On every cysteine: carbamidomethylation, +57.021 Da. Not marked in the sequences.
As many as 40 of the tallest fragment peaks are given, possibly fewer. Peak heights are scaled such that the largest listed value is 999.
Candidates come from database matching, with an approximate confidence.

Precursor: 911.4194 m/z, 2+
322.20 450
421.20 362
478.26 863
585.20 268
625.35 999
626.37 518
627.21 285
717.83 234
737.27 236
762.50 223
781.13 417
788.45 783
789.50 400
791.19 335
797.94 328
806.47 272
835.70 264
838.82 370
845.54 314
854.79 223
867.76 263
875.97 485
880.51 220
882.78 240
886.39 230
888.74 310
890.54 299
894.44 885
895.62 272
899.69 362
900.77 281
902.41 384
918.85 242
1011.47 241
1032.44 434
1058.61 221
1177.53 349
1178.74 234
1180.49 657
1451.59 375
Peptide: ELQNCM(ox)QNYFGVFR, 0.99
Chemical formula: C79H116N22O24S2 | Calculated mass: 1820.7974 Da | Explained intensity: 34% | Backbone bonds with an ion: 7 of 13 | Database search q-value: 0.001 | Order not fixed by the main ion series: E1-Q3, N4-C5, M6-N8, F13-R14
Matched peaks:
322.20	y2
421.20	y3
478.26	y4
625.35	y5
626.37	y5 13C
788.45	y6
789.50	y6 13C
1177.53	y9
1451.59	y11

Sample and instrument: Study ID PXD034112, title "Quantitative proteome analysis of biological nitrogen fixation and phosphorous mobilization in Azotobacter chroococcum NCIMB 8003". Proteolytic enzyme: trypsin. Data were collected with CID fragmentation on Orbitrap Fusion. Expect fragment mass errors of up to 0.5 m/z.